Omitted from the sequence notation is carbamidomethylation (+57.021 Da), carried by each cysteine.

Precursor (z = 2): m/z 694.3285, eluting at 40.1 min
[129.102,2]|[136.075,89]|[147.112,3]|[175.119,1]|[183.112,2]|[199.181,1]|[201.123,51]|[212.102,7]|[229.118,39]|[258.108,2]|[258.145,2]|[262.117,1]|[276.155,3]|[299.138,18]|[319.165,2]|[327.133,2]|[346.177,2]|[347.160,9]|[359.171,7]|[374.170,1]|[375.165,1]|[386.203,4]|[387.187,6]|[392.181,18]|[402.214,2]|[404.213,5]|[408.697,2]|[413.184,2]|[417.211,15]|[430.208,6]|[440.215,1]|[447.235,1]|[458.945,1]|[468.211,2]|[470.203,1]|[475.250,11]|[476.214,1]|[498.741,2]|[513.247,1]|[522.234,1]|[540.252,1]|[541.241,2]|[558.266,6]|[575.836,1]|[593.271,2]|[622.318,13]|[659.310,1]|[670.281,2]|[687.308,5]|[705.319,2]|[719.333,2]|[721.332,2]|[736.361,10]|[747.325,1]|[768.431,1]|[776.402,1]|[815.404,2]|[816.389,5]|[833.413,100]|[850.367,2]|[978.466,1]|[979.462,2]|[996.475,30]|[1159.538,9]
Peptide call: DLYYPNFAQEK - secure, 99%
Mods: none | Calculated mass: 1386.6456 Da | Precursor mass error: -2.3 ppm | Share of listed intensity explained: 91% | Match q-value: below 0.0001 | From protein: SprT (sprT, A5FJX0) | Order taken from the database: D1-L2
Interpreted peaks: 129.10 y1-H2O; 136.08 imm. Y; 147.11 y1; 201.12 a2; 212.10 int(PN); 229.12 b2; 258.11 int(QE); 258.15 y2-H2O; 262.12 int(NF); 276.16 y2; 299.14 int(YY-CO); 327.13 int(YY); 359.17 int(PNF); 374.17 b3-H2O; 375.17 int(YPN); 386.20 y3-H2O; 387.19 y3-NH3; 392.18 b3; 404.21 y3; 408.70 y7-NH3^2; 417.21 y7^2; 430.21 int(PNFA); 440.22 int(LYY); 475.25 y4; 476.21 int(FAQE); 498.74 y8^2; 522.23 int(YPNF); 558.27 int(PNFAQ); 622.32 y5; 687.31 int(PNFAQE); 719.33 y6-NH3; 736.36 y6; 815.40 y7-H2O; 816.39 y7-NH3; 833.41 y7; 978.47 y8-H2O; 996.48 y8; 1159.54 y9

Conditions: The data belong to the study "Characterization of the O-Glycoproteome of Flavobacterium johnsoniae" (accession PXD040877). The sample derives from Flavobacterium johnsoniae UW101. Recorded for this sample: strain: UW101; extract: SDS-PAGE gel bands, trypsin digest. Proteolytic enzyme: trypsin. The mass spectrometer used for acquisition was Orbitrap Fusion Lumos.